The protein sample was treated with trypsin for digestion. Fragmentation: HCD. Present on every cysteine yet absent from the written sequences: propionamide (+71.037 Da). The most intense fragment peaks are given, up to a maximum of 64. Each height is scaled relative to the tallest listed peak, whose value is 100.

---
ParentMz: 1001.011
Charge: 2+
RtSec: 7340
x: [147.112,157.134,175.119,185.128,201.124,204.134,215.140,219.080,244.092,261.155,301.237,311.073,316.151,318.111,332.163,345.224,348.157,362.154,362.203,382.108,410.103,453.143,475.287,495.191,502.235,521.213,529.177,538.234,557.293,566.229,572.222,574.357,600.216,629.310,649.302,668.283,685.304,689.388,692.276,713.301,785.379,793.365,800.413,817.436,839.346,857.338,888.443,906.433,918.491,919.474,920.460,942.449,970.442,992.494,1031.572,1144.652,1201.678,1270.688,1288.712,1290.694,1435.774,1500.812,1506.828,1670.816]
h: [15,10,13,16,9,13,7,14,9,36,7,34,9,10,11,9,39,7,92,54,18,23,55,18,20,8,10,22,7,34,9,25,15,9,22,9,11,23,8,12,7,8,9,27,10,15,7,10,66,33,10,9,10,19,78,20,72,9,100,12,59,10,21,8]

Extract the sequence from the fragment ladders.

The precursor is at m/z 1001.011, its charge is 2+, and its neutral mass is 2000.007 Da.

y series | from C-terminus | start H2O + H+ (19.018):
y1 147.112: +128.094 = K
y2 204.134: +57.022 = G
y3 261.155: +57.021 = G
y4 362.203: +101.048 = T
y5 475.287: +113.084 = L/I
y6 574.357: +99.070 = V
y7 689.388: +115.031 = D
y8 817.436: +128.048 = Q
y9 918.491: +101.055 = T
y10 1031.572: +113.081 = L/I
y11 1144.652: +113.080 = L/I
y12 1201.678: +57.026 = G
y13 1288.712: +87.034 = S
y14 1435.774: +147.062 = F
y15 1506.828: +71.054 = A
Gap between the last y ion and the whole peptide (MH+): 494.19 = a gap, not read here

b ladder as read from the N-terminus, with a proton (1.007) as the base:
b2 185.128: +184.121 = a gap that could be A + L/I
b3 348.157: +163.029 = M(+31.99)
b4 495.191: +147.034 = M(+15.99)
b5 566.229: +71.038 = A
b6 713.301: +147.072 = F
b ion 970.442: +257.141 = a gap that could be E + K, or R + T

These singly charged ions give only part of the sequence: {184.121}M[Dioxidation]M[Oxidation]AFSGLLTQDVLTGGK. Any L could be I.

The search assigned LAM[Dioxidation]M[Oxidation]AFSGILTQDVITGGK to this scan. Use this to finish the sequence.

LA weighs 184.121, for the gap of 184.121.
Calculated mass 1999.996 Da; observed 2000.007 Da.

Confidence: 90%
Interpreted peaks: y1 at 147.112, a2 at 157.134, b2 at 185.128, y2 at 204.134, internal LT at 215.140, internal M[Oxidation]A at 219.080, internal QD at 244.092, y3 at 261.155, internal M[Dioxidation]M[Oxidation] at 311.073, b3 at 348.157, y4 at 362.203, internal AM[Dioxidation]M[Oxidation] at 382.108, internal AM[Dioxidation]M[Oxidation]A at 453.143, y5 at 475.287, b4 at 495.191, b5-CH4SO at 502.235, internal M[Dioxidation]M[Oxidation]AF at 529.177, a5 at 538.234, b5 at 566.229, y6 at 574.357, b6-CH4SO at 649.302, a6 at 685.304, y7 at 689.388, b6 at 713.301, y8-NH3 at 800.413, y8 at 817.436, b8-H2O at 839.346, b9-CH4SO at 906.433, y9 at 918.491, b9 at 970.442, precursor-NH3 2+ at 992.494, y10 at 1031.572, y11 at 1144.652, y12 at 1201.678, y13-H2O at 1270.688, y13 at 1288.712, y14 at 1435.774, y15 at 1506.828